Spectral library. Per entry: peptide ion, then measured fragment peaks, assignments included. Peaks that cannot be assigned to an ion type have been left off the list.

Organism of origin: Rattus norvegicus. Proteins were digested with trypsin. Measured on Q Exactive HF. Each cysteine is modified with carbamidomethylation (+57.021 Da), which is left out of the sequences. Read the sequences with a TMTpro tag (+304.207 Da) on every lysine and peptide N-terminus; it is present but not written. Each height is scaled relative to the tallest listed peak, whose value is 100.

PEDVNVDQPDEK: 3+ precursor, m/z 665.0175
1. 185.092: 6 <int PD-CO>
2. 186.124: 6 <int VN-CO>
3. 187.108: 4 <int DV-CO>
4. 213.087: 9 <int PD>
5. 214.119: 9 <int VN>
6. 215.103: 5 <int DV>
7. 244.093: 4 <int DQ>
8. 305.215: 23 <intact tag>
9. 329.146: 4 <int DVN>
10. 342.130: 3 <int PDE>
11. 451.320: 38 <y1>
12. 451.749: 5 <y5-H2O²⁺>
13. 531.310: 14 <b2>
14. 562.352: 9 <y2-H2O>
15. 580.363: 26 <y2>
16. 628.323: 6 <b3-H2O>
17. 646.337: 100 <b3>
18. 677.380: 4 <y3-H2O>
19. 695.390: 31 <y3>
20. 717.410: 4 <a4>
21. 745.405: 40 <b4>
22. 792.443: 74 <y4>
23. 831.454: 8 <a5>
24. 859.448: 68 <b5>
25. 903.474: 8 <y5-NH3>
26. 958.517: 7 <b6>
27. 1035.527: 4 <y6>
28. 1073.544: 18 <b7>
29. 1201.603: 4 <b8>
Confidence: 0.99